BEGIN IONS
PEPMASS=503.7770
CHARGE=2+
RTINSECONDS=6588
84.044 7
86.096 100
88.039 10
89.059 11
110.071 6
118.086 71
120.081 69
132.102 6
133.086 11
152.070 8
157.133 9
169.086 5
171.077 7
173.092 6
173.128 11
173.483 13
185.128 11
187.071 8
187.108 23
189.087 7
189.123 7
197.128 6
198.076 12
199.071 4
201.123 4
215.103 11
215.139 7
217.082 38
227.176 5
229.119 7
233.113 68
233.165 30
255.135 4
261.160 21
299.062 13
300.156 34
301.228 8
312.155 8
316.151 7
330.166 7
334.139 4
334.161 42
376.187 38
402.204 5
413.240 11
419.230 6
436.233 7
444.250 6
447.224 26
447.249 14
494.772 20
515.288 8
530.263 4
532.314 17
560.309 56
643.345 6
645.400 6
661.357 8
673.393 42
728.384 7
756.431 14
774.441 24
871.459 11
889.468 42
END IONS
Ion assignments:
* 118.09 = y(1)
* 233.11 = y(2)
* 334.16 = y(3)
* 447.25 = y(4)
* 261.16 = b(2)
* 376.19 = b(3)
* 447.22 = b(4)
* 560.31 = b(5)
* 673.39 = b(6)
* 774.44 = b(7)
* 889.47 = b(8)
* 215.10 = y(2)-H2O
* 316.15 = y(3)-H2O
* 728.38 = y(7)-H2O
* 756.43 = b(7)-H2O
* 871.46 = b(8)-H2O
* 233.17 = a(2)
* 419.23 = a(4)
* 532.31 = a(5)
* 645.40 = a(6)
* 494.77 = p-H2O^2
* 157.13 = internal AL-CO
* 185.13 = internal AL
* 187.07 = internal DA
* 189.09 = internal TD-CO
* 197.13 = internal LT-H2O
* 199.07 = internal TD-H2O
* 201.12 = internal LD-CO
* 215.14 = internal LT
* 217.08 = internal TD
* 227.18 = internal LL
* 229.12 = internal LD
* 300.16 = internal LDA
* 312.16 = internal LTD-H2O
* 330.17 = internal LTD
* 413.24 = internal LDAL
* 86.10 = immonium L/I
* 88.04 = immonium D
* 120.08 = immonium F
Call: FLDALLTDV
Confidence: 0.99
PTMs: none; Calculated monoisotopic mass: 1005.5383 Da; Error: +1.2 ppm; Bonds covered: 7 of 8; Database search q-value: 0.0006; Precursor neutral mass: 1005.539 Da; Order not fixed by the main ion series: F1-L2

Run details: Sample species: Homo sapiens. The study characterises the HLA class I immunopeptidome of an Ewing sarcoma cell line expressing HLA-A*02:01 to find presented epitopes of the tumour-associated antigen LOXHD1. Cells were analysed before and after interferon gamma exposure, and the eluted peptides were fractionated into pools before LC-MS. Sample details: run type: fraction series; strain: SK-N-MC expressing HLA-A*02:01; material: cells; health: Ewing sarcoma; treatment: interferon gamma; dose: 100 IU/mL; time: 24 h; extract: HLA class I peptides (bb7.2 immunoprecipitation); fraction: 6. Protease: none. Instrument: Orbitrap Fusion, HCD.